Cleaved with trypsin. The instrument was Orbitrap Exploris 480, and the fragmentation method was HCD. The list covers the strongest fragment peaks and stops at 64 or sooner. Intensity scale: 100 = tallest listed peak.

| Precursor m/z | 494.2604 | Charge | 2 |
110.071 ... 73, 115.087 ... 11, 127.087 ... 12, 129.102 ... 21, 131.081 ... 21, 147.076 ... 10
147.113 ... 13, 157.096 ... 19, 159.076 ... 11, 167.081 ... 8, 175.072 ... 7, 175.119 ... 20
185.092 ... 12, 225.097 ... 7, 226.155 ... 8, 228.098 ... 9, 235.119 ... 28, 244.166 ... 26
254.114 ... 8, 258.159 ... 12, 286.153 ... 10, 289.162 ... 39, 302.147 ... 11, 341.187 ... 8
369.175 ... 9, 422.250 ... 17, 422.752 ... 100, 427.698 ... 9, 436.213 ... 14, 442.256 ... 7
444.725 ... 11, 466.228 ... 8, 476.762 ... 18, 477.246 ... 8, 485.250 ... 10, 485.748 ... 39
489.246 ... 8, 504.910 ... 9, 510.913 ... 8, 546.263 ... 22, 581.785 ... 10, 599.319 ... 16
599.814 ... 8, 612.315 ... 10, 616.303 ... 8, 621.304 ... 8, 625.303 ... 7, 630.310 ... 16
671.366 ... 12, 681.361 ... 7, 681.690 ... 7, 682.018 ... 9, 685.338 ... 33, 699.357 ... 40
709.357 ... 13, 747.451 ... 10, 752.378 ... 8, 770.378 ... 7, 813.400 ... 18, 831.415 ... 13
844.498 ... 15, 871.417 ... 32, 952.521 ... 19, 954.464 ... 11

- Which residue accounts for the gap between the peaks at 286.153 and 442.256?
  Delta = 156.103; match: arginine (R) (residue mass 156.101).

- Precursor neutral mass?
  A neutral mass of 986.506 Da follows from (m/z − 1.00728) × 2.

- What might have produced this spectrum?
  VWRQENR (99%)

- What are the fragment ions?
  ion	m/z
b5	699.357
parent-NH3 2+	485.748
y2	289.162
y5-NH3	685.338
y6-NH3	871.417
y4	546.263
y1	175.119
b6	813.400
y6-NH3 2+	436.213
a5	671.366
a2	258.159
y6 2+	444.725
parent-H2O 2+	485.250
b2	286.153
b3	442.256

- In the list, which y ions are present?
  y1, y2, y4 and y6.

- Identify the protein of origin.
  4Fe-4S ferredoxin iron-sulfur binding domain protein (Amuc_0984, B2UQS8), residues 11 to 17.